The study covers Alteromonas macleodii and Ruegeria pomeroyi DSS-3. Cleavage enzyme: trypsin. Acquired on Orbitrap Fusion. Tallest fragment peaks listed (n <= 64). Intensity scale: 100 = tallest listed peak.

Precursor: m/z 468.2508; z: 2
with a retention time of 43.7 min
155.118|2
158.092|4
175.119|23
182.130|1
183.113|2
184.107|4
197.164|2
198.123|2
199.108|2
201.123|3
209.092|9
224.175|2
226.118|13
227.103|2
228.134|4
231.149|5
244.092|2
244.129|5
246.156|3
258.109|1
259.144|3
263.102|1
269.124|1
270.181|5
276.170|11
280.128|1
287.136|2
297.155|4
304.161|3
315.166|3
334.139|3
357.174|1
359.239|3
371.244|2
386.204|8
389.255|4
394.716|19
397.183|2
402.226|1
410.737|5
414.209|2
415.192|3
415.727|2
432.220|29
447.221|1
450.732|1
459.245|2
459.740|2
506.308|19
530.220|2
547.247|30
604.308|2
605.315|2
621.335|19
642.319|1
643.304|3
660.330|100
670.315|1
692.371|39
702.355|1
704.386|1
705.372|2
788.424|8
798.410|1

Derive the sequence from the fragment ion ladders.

The precursor has m/z 468.2508 and charge 2+, which gives a neutral mass of 934.487 Da.

From a start of water plus a proton (19.018), the y ions read from the C-terminal end:
y1 175.119: +156.101 = R
y2 304.161: +129.042 = E
y3 432.220: +128.059 = Q
y4 547.247: +115.027 = D
y5 660.330: +113.083 = L/I
y6 788.424: +128.094 = K
From the last y ion to the intact peptide (MH+): 147.07 = F

b series from the N-terminal end, starting value H+ (1.007):
b2 276.170: +275.163 = maybe F + K; order not shown
b3 389.255: +113.085 = L/I

It matches FKLDQER, which is 934.487 Da by calculation. The mass differences alone cannot distinguish L from I.

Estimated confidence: 99%
Ion assignments: 158.092 is y1-NH3+, 175.119 is y1+, 244.092 is int DQ, 244.129 is b4-NH3++, 258.109 is int QE, 259.144 is b2-NH3+, 276.170 is b2+, 287.136 is y2-NH3+, 304.161 is y2+, 357.174 is int LDQ, 371.244 is b3-H2O+, 386.204 is y6-NH3++, 389.255 is b3+, 394.716 is y6++, 414.209 is y3-H2O+, 415.192 is y3-NH3+, 432.220 is y3+, 459.245 is p-H2O++, 459.740 is p-NH3++, 530.220 is y4-NH3+, 547.247 is y4+, 642.319 is y5-H2O+, 643.304 is y5-NH3+, 660.330 is y5+, 788.424 is y6+